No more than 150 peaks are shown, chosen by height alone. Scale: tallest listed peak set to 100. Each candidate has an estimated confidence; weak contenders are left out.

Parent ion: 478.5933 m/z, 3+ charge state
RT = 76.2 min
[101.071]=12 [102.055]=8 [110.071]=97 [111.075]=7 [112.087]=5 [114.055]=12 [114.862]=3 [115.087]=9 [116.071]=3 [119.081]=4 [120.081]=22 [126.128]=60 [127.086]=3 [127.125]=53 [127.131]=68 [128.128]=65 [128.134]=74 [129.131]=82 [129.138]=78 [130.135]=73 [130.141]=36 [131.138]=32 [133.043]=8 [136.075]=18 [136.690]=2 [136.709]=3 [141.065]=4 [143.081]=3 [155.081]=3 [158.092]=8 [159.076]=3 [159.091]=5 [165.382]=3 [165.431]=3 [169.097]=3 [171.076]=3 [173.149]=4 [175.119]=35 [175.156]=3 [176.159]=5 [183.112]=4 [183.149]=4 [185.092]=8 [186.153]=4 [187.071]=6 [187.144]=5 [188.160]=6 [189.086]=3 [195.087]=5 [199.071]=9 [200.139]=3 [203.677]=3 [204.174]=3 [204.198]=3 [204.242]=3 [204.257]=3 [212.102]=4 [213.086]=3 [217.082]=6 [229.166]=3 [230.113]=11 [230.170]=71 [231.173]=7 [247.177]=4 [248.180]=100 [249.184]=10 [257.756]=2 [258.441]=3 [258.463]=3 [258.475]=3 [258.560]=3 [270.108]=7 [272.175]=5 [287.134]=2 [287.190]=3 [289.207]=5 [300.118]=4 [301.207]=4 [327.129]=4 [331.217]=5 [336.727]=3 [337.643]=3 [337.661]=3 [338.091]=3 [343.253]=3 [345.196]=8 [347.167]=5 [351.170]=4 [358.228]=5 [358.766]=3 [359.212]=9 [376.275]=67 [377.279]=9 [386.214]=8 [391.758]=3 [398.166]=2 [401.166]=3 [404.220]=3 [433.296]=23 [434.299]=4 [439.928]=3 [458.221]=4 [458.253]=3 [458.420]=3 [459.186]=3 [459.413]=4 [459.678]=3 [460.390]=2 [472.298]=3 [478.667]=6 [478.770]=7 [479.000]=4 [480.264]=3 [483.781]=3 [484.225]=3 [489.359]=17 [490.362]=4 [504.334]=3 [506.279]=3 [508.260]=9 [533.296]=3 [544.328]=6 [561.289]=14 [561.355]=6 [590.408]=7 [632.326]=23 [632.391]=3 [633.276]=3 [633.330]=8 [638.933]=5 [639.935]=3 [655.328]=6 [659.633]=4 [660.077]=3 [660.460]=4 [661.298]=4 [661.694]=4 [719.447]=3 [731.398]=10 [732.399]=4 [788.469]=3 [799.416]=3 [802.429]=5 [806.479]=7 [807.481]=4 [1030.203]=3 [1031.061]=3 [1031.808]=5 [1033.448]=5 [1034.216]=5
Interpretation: (+42.01)-AADTQVSETLK(+229.16), probability 90%
PTMs: acetylation on the N-terminus and a TMT 6/10/11-plex tag on K11
Elemental formula: C58[13C]4H105N14[15N]O23
Precursor error: -2.2 ppm
Matched intensity: 51%
Bonds covered: 9 of 10
Protein: Stalled ribosome sensor GCN1 (Gcn1, E9PVA8)
Residues: 2-12
Species: Mus musculus
Order not fixed by the main ion series: Q5-V6
Labelled peaks: 101.071 immonium Q | 102.055 immonium E | 114.055 b1 | 126.128 reporter | 127.125 reporter | 127.131 reporter | 128.128 reporter | 128.134 reporter | 129.131 reporter | 129.138 reporter | 130.135 reporter | 130.141 reporter | 131.138 reporter | 185.092 b2 | 230.170 tag ion | 231.173 tag ion iso1 | 287.190 y3-NH3++ | 300.118 b3 | 376.275 y1 | 377.279 y1 iso1 | 401.166 b4 | 489.359 y2 | 490.362 y2 iso1 | 590.408 y3 | 719.447 y4 | 788.469 y5-H2O | 806.479 y5 | 807.481 y5 iso1

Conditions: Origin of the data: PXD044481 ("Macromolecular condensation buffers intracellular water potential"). The specimen is from Mus musculus. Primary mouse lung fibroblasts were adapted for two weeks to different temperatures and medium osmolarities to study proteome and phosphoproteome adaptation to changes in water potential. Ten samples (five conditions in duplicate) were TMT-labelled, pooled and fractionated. Conditions of this sample: material: primary lung fibroblasts; tmt channels: control, hypoosmotic, hyperosmotic, low temperature, high temperature (duplicates) mixed in one run. Proteins were digested with trypsin. Which instrument and fragmentation? Q Exactive and HCD.